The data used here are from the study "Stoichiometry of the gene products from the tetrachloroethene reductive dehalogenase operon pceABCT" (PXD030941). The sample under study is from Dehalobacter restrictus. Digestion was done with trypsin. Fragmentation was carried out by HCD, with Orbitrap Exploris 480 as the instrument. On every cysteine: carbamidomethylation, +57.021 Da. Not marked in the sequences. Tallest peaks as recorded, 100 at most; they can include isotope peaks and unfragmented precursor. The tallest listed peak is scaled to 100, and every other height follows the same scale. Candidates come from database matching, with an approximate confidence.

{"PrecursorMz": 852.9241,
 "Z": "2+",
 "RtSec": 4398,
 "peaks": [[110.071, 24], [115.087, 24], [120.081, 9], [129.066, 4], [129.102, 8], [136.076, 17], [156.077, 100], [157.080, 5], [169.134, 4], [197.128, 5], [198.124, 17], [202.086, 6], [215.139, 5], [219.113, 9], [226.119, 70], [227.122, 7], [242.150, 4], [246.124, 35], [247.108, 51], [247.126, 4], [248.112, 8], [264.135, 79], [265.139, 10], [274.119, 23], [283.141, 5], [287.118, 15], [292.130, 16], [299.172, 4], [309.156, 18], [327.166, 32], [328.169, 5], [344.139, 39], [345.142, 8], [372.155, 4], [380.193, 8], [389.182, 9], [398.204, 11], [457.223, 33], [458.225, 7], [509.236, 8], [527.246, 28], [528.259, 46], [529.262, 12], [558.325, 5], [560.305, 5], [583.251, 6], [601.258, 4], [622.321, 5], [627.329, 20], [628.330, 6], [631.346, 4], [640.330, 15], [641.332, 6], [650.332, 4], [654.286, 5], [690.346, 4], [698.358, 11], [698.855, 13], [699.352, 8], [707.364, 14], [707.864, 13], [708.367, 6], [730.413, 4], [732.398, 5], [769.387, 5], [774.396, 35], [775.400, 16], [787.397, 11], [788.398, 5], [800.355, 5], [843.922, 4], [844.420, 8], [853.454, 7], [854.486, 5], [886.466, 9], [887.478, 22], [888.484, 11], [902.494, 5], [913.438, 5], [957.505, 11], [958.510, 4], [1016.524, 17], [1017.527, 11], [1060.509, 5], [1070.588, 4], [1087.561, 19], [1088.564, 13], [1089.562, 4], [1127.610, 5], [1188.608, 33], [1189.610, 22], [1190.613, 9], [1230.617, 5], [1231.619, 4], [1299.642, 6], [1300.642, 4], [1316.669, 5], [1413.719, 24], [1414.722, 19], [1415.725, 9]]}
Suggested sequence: QYPQTAEIFVALGMH (0.99)
Precursor mass error: -0.3 ppm
Share of listed intensity explained: 78%
Cleavages seen: 13 of 14
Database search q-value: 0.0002
Source protein: DUF1858 domain-containing protein (GQ588_11425, A0A857DKF1)
Residues: 14-28
Protein's organism: Dehalobacter restrictus
Precursor neutral mass: 1703.834 Da
Labelled peaks: 110.071 [Imm-H], 120.081 [Imm-F], 136.076 [Imm-Y], 156.077 [y1], 157.080 [y1 13C], 198.124 [internal-PQ-28], 226.119 [internal-PQ], 227.122 [internal-PQ 13C], 242.150 [internal-ALG], 264.135 [a2], 265.139 [a2 13C], 274.119 [b2-18], 287.118 [y2], 292.130 [b2], 309.156 [internal-PQT-18], 327.166 [internal-PQT], 328.169 [internal-PQT 13C], 344.139 [y3], 345.142 [y3 13C], 372.155 [b3-17], 389.182 [b3], 398.204 [internal-PQTA], 457.223 [y4], 458.225 [y4 13C], 527.246 [internal-PQTAE], 528.259 [y5], 529.262 [y5 13C], 601.258 [b5-17], 627.329 [y6], 628.330 [y6 13C], 640.330 [internal-PQTAEI], 641.332 [internal-PQTAEI 13C], 698.358 [y13-18(2+)], 698.855 [y13-17(2+)], 699.352 [y13-17(2+) 13C], 707.364 [y13(2+)], 707.864 [y13(2+) 13C], 708.367 [y13(2+) 13C2], 774.396 [y7], 775.400 [y7 13C], 800.355 [b7-18], 843.922 [prec-18(2+)], 844.420 [prec-18(2+) 13C], 887.478 [y8], 888.484 [y8 13C], 913.438 [b8-18], 1016.524 [y9], 1017.527 [y9 13C], 1060.509 [b9-18], 1087.561 [y10], 1088.564 [y10 13C], 1089.562 [y10 13C2], 1188.608 [y11], 1189.610 [y11 13C], 1190.613 [y11 13C2], 1230.617 [b11-18], 1231.619 [b11-18 13C], 1299.642 [y12-17], 1300.642 [y12-17 13C], 1316.669 [y12], 1413.719 [y13], 1414.722 [y13 13C], 1415.725 [y13 13C2]